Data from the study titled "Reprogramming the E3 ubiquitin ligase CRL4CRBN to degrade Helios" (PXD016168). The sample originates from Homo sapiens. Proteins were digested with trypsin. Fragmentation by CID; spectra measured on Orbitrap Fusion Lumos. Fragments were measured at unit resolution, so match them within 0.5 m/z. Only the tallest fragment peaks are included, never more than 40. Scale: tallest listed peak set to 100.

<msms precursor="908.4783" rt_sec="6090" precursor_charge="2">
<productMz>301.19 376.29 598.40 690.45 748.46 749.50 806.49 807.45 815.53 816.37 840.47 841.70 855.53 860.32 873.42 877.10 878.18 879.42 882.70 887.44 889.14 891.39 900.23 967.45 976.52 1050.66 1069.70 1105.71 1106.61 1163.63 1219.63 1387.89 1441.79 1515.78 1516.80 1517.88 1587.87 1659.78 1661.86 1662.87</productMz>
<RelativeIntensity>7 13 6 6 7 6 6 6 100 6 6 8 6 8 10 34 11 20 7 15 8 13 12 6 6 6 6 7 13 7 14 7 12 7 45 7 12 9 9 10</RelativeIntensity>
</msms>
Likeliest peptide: [+229.1629]-APAELEVEC[+57.0215]ATQLR
Match confidence: 90%
Runners-up: nothing close
Modifications: a TMT 6/10/11-plex tag on the N-terminus and carbamidomethylation on C9 | Calculated mass: 1814.9399 Da | Precursor mass error: +1.2 ppm | Explained intensity: 21% | Protein's organism: Homo sapiens
Marked peaks: 748.46 -> y6, 877.10 -> y7, 976.52 -> y8, 1105.71 -> y9, 1515.78 -> y13, 301.19 -> b1, 598.40 -> b4, 840.47 -> b6, 860.32 -> y7-NH3, 1050.66 -> b8-H2O, 878.18 -> y7+i